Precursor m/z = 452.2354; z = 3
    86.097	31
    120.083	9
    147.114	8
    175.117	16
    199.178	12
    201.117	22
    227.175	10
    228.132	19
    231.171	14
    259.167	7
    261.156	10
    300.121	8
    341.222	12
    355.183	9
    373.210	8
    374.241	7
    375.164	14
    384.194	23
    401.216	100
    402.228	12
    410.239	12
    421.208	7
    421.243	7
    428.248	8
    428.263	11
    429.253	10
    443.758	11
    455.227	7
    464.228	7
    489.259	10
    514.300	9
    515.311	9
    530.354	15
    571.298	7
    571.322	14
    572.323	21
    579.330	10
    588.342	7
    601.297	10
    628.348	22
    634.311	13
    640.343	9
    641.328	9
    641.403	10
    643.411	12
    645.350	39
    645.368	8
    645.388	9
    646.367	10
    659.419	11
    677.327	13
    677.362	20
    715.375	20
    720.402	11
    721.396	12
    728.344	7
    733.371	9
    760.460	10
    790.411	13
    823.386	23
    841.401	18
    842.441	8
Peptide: VQISPDSGGLPER
Chance of being right: 0.99
Mods: none; Chemical formula: C57H95N17O21; Monoisotopic mass: 1353.6888 Da; Mass error: -3.3 ppm; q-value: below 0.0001; From protein: Far upstream element-binding protein 2 (KHSRP, Q92945); Protein positions: 178-190; Species: Homo sapiens; Order not shown by the fragments: V1-Q2, P5-D6, P11-E12
Fragment annotation:
| m/z | ion |
|---|---|
| 86.10 | L/I immonium |
| 175.12 | y1 |
| 228.13 | b2 |
| 300.12 | internal SPD |
| 341.22 | b3 |
| 384.19 | y3-NH3 |
| 401.22 | y3 |
| 410.24 | b4-H2O |
| 428.25 | b4 |
| 455.23 | y9-H2O²⁺ |
| 464.23 | y9²⁺ |
| 514.30 | y4 |
| 571.32 | y5 |
| 628.35 | y6 |
| 715.38 | y7 |
| 823.39 | b9-H2O |
| 841.40 | b9 |

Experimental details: The sample material stems from Homo sapiens. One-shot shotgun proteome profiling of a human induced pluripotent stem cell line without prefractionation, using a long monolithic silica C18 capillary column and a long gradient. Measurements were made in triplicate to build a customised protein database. Experimental condition: strain: 201B7 induced pluripotent stem cell line (passage 32); material: cell lysate tryptic digest. Digestion protease: trypsin. The instrument was TripleTOF 5600.